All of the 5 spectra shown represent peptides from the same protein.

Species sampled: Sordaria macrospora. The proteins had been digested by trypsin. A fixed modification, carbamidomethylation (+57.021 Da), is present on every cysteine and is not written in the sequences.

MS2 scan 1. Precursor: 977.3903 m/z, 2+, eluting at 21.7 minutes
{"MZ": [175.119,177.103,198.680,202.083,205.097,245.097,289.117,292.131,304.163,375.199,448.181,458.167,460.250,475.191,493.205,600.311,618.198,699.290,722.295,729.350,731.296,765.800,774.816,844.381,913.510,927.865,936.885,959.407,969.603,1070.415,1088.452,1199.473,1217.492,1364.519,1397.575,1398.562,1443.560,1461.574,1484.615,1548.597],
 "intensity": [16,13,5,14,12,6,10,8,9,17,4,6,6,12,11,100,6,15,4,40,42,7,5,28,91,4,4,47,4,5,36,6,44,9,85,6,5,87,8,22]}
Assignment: GFSNSPM(ox)EEDDEPQAER
Certainty: 99%
Ions assigned: 175.119 is y1, 177.103 is a2, 202.083 is int SN, 205.097 is b2, 245.097 is int PM(ox), 289.117 is int SNS, 292.131 is b3, 304.163 is y2, 375.199 is y3, 475.191 is b5-H2O, 493.205 is b5, 600.311 is y5, 699.290 is y12-CH4SO^2, 722.295 is y12-H2O^2, 729.350 is y6, 731.296 is y12^2, 765.800 is y13-H2O^2, 774.816 is y13^2, 844.381 is y7, 959.407 is y8, 1088.452 is y9, 1199.473 is y10-H2O, 1217.492 is y10, 1364.519 is y11, 1397.575 is y12-CH4SO, 1443.560 is y12-H2O, 1461.574 is y12, 1484.615 is y13-CH4SO, 1548.597 is y13

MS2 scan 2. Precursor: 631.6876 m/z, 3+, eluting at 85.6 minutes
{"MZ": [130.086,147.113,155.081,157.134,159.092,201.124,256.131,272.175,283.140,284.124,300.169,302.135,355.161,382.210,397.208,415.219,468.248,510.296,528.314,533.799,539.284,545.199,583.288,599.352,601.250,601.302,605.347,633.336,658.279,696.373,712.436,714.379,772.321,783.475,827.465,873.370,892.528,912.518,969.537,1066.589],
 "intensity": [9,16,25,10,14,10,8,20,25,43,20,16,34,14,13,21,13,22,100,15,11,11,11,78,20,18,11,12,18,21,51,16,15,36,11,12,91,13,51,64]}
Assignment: WLSVDILPGEAIAPNAVK
Certainty: 99%
Ions assigned: 130.086 is y1-NH3, 147.113 is y1, 155.081 is int PG, 159.092 is immonium W, 201.124 is int LS, 272.175 is a2, 283.140 is int APN, 284.124 is int PGE, 300.169 is b2, 302.135 is int SVD, 355.161 is int PGEA, 382.210 is int PNAV, 397.208 is int LPGE, 415.219 is int LSVD, 468.248 is int PGEAI, 528.314 is y5, 533.799 is y11^2, 539.284 is int PGEAIA, 583.288 is b5-H2O, 599.352 is y6, 601.302 is b5, 696.373 is b6-H2O, 712.436 is y7, 714.379 is b6, 783.475 is y8, 827.465 is b7, 912.518 is y9, 969.537 is y10, 1066.589 is y11

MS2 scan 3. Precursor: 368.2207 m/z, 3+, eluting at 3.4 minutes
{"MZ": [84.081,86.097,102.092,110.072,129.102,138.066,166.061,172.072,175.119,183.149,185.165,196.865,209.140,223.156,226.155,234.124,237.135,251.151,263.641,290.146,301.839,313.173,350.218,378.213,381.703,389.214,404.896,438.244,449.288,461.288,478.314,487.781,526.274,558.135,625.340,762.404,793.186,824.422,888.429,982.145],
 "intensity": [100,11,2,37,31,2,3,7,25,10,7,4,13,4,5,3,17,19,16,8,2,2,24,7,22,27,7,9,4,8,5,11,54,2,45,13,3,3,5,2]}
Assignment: KVLHVHVDR
Certainty: 99%
Ions assigned: 84.081 is immonium K-NH3, 86.097 is immonium L/I, 110.072 is immonium H, 175.119 is y1, 209.140 is int HV-CO, 223.156 is int LH-CO, 237.135 is int HV, 251.151 is int LH, 263.641 is y4^2, 290.146 is y2, 313.173 is y5^2, 350.218 is int VLH, 381.703 is y6^2, 389.214 is y3, 438.244 is y7^2, 449.288 is int VLHV, 461.288 is b4-NH3, 478.314 is b4, 487.781 is y8^2, 526.274 is y4, 625.340 is y5, 762.404 is y6

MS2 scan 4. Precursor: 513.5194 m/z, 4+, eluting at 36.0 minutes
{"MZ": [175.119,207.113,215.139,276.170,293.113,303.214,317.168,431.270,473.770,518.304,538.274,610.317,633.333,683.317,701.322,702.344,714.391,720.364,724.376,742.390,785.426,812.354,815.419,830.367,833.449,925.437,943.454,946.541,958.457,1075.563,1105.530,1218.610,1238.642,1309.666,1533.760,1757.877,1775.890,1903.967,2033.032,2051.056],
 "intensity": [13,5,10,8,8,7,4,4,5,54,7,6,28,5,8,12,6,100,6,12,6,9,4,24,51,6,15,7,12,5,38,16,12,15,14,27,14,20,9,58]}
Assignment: FKEISHAYEILSDSQKR
Certainty: 99%
Ions assigned: 175.119 is y1, 276.170 is b2, 293.113 is int YE, 303.214 is y2, 317.168 is y5^2, 431.270 is y3, 473.770 is y8^2, 518.304 is b4, 633.333 is y5, 702.344 is y6-H2O, 714.391 is a6, 720.364 is y6, 724.376 is b6-H2O, 742.390 is b6, 815.419 is y14-NH3^2, 833.449 is y7, 946.541 is y8, 1075.563 is y9, 1105.530 is b9, 1218.610 is b10, 1238.642 is y10, 1309.666 is y11, 1533.760 is b13, 1757.877 is y15-H2O, 1775.890 is y15, 1903.967 is y16, 2051.056 is prec

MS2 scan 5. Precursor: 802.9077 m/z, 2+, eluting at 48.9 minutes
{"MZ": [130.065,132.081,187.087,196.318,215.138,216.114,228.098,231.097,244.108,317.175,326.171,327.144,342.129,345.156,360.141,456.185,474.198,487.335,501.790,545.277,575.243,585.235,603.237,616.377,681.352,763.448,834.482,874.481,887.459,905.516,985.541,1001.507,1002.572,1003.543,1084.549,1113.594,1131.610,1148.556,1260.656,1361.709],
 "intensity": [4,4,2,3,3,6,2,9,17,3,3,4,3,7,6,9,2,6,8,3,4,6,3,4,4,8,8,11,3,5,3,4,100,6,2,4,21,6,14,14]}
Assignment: GWTEEPAAFEALRK
Certainty: 99%
Ions assigned: 216.114 is a2, 231.097 is int TE, 244.108 is b2, 327.144 is b3-H2O, 342.129 is int TEE-H2O, 345.156 is b3, 360.141 is int TEE, 456.185 is b4-H2O, 474.198 is b4, 487.335 is y4, 501.790 is y9^2, 575.243 is a5, 585.235 is b5-H2O, 603.237 is b5, 616.377 is y5, 681.352 is y12^2, 763.448 is y6, 834.482 is y7, 905.516 is y8, 985.541 is y9-NH3, 1002.572 is y9, 1113.594 is y10-H2O, 1131.610 is y10, 1260.656 is y11, 1361.709 is y12

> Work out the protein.
Mitochondrial protein import protein MAS5 (SMACR_00364, A0A8S8ZR98).

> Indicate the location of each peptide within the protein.
FKEISHAYEILSDSQKR (48-64), KVLHVHVDR (221-229), WLSVDILPGEAIAPNAVK (299-316), GWTEEPAAFEALRK (346-359), GFSNSPMEEDDEPQAER (392-408).

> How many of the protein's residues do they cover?
18% coverage, from 75 of 414 residues.